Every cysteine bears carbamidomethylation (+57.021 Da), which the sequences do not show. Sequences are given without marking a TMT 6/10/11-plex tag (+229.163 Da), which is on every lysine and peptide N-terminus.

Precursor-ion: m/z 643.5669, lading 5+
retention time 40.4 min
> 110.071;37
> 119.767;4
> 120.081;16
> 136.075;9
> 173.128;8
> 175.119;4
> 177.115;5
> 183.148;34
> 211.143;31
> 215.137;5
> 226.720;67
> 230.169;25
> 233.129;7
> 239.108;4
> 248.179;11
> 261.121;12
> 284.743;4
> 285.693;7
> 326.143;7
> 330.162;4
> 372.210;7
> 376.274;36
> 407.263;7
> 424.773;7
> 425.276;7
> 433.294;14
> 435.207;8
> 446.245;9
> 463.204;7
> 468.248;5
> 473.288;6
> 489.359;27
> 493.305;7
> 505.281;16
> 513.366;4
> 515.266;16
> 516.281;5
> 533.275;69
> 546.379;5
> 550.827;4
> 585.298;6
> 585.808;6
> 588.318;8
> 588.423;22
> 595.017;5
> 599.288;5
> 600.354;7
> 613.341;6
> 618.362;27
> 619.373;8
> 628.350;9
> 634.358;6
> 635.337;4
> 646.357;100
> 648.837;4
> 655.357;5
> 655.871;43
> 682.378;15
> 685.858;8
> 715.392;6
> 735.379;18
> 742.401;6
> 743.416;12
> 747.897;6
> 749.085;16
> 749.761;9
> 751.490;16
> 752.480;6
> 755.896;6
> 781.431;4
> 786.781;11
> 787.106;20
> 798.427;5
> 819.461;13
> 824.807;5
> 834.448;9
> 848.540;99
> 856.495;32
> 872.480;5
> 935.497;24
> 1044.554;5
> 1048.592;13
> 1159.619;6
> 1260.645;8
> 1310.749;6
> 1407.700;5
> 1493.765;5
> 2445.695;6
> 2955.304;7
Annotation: {"y1": 376.274, "y2": 489.359, "y3": 588.423, "y4": 751.490, "y5": 848.540, "y5 2+": 424.773, "y6 2+": 493.305, "y9": 1310.749, "y9 2+": 655.871, "y11 3+": 595.017, "y13 3+": 682.378, "y14 3+": 715.392, "y15 3+": 749.085, "y16 3+": 786.781, "b2": 446.245, "b3": 533.275, "b4": 646.357, "b5": 743.416, "b6": 856.495, "b3-H2O": 515.266, "b4-H2O": 628.350, "a3": 505.281, "a4": 618.362, "IP-CO internal": 183.148, "IP internal": 211.143, "IT internal": 215.137, "PY-CO internal": 233.129, "PY internal": 261.121, "PNN internal": 326.143, "PLIT internal": 425.276, "PNNH internal": 463.204, "DK internal": 473.288, "DKD internal": 588.318, "FDKD internal": 735.379, "immonium H": 110.071, "immonium F": 120.081, "immonium Y": 136.075, "whole tag": 230.169, "a4 isotope": 619.373, "y16 3+ isotope": 787.106}
Likeliest peptide: ESSIPLITVFDKDPNNHPYVIK (99%)
Calculated mass: 3212.8054 Da; Error: -2.3 ppm; Explained intensity: 69%; Bonds covered: 16 of 21

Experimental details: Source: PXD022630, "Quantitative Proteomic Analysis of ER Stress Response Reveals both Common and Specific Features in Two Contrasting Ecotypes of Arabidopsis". Sample organism: Arabidopsis thaliana. The study compares the proteome response to endoplasmic reticulum stress, induced by tunicamycin, in seedlings of two Arabidopsis ecotypes (Col and Ler) differing in stress sensitivity, with a bzip28 bzip60 double mutant in the Col background as a further control. Untreated and treated seedlings were analysed in three biological replicates using TMT isobaric labelling, so each run holds a mix of conditions. Sample conditions: material: whole seedlings. The digestion used trypsin. Recorded with HCD fragmentation (instrument: Q Exactive).